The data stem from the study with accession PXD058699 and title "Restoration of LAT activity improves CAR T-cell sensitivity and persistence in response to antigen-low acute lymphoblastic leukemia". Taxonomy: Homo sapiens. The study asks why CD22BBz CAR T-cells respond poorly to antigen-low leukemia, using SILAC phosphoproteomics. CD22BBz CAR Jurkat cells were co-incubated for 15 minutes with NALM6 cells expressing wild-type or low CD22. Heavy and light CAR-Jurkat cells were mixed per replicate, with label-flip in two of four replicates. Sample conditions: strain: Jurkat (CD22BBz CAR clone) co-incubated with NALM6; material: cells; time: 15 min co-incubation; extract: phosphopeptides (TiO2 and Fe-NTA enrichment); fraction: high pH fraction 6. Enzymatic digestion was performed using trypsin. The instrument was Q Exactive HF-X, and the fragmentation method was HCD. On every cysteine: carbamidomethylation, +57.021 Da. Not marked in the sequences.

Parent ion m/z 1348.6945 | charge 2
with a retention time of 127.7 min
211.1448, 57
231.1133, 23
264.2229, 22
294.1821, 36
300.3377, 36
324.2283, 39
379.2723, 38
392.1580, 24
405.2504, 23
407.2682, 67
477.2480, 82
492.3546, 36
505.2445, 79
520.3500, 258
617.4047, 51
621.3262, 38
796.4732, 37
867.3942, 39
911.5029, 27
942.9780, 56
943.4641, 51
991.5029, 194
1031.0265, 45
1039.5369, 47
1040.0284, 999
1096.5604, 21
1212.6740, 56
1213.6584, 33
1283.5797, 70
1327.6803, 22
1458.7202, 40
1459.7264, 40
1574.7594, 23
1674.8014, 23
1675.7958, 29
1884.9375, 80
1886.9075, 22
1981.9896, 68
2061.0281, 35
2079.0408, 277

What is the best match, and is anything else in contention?
1. LT[+79.9663]PLLPPPLTDMDSTLDSSTGSLLK[+4.0251], confident

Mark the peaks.
y20++	1040.0284
y20+	2079.0408
b5-H3PO4+	520.3500
y19++	991.5029
a4+	477.2480
y18+	1884.9375
b4+	505.2445
y19+	1981.9896
b4-H3PO4+	407.2682
internal-PL	211.1448
y12+	1212.6740
y18++	942.9780
b6-H3PO4+	617.4047
y20-H2O++	1031.0265
y14+ iso1	1459.7264
y14+	1458.7202
internal-PLL	324.2283
internal-PPPLTD	621.3262
y8+	796.4732
b3-H3PO4+	294.1821
y20-H2O+	2061.0281
y16+ iso1	1675.7958
y9+	911.5029
b3+	392.1580
y16+	1674.8014
internal-LPPP	405.2504
y2+	264.2229
y13+	1327.6803
y21++	1096.5604